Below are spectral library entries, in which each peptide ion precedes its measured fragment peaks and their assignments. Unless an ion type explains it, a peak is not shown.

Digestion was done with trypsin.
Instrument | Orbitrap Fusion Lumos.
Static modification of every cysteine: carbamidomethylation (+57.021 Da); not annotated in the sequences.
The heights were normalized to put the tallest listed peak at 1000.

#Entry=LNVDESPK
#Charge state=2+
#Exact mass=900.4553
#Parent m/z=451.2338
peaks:
129.102;450 "y1-H2O"
228.134;1000 "b2"
244.165;810 "y2"
460.238;695 "y4"
575.268;747 "y5"
674.339;984 "y6"
788.372;894 "y7"
END
Confidence: very strong